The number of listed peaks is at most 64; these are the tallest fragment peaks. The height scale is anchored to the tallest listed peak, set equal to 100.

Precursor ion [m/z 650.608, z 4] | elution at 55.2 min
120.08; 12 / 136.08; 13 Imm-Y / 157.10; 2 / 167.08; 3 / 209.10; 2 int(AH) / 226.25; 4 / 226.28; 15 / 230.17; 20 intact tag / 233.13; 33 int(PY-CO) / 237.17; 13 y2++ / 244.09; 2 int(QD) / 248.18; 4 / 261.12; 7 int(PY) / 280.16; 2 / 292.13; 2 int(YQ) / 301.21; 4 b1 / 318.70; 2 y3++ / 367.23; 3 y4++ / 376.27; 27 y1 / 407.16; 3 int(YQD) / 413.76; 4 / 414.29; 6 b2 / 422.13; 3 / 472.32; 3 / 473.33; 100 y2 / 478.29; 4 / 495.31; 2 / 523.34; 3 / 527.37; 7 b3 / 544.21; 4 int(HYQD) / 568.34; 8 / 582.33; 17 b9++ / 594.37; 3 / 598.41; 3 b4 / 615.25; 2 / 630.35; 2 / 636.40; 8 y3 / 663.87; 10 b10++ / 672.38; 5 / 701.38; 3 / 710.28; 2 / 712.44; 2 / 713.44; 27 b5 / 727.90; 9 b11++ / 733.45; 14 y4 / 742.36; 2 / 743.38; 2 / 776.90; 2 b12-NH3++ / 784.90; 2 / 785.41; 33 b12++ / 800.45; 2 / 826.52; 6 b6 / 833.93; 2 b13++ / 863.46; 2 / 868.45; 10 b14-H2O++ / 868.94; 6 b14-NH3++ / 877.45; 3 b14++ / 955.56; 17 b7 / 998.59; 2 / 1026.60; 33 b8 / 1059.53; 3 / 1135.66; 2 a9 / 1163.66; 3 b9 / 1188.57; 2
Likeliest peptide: [TMT6plex]-ALLADIEAHYQDPSLPYPK[TMT6plex] [near certain, 99%]
Bond coverage: 18 of 18; Protein match: WASH complex subunit 5 (WASHC5, Q12768); Protein positions: 986-1004

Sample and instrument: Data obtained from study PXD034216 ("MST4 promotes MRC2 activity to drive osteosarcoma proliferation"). Origin (species): Homo sapiens. Conditions of this sample: strain: SaOS-2; material: osteosarcoma cells; tmt mix: MST4 overexpression and empty vector control, three replicates each. The digest was prepared with trypsin. Instrument and fragmentation method: Orbitrap Fusion, HCD.